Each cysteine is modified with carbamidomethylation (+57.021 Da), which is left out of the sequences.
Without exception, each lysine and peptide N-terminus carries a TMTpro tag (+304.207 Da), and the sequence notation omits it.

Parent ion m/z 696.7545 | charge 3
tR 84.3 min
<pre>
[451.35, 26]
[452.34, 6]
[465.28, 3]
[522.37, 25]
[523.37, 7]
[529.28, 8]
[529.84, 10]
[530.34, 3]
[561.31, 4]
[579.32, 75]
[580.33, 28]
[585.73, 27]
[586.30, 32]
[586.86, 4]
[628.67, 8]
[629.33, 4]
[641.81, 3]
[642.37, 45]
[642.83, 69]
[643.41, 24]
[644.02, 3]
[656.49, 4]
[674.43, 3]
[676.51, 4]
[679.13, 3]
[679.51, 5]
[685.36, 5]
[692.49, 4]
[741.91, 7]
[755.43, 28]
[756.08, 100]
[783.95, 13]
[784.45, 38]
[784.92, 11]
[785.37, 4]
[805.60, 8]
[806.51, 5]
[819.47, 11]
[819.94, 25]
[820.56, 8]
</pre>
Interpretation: ALMGNHELLLLGAK - 0.65 / ALMGNHELLLIGAK - 0.30
Leucine and isoleucine cannot be told apart here.
Annotated peaks (best match):
579.32 y3
642.83 b9²⁺
784.45 b12²⁺
586.30 b8²⁺
580.33 y3 13C
755.43 b11²⁺
451.35 y1
522.37 y2
819.94 b13²⁺
805.60 y5
529.28 b7²⁺
523.37 y2 13C
452.34 y1 13C
806.51 y5 13C
692.49 y4
674.43 y4-H2O

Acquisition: Taxonomy: Streptomyces formicae. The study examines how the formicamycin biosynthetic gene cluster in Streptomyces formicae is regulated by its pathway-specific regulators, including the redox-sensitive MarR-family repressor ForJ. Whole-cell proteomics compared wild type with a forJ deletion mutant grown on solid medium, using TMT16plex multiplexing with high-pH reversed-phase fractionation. Sample conditions: material: whole-cell biomass; medium: SFM agar; time: 5 days growth. Proteolysis: trypsin. The instrument in this experiment was Orbitrap Eclipse; ions were fragmented by CID. Low-resolution MS/MS; allow 0.5 m/z on fragment masses.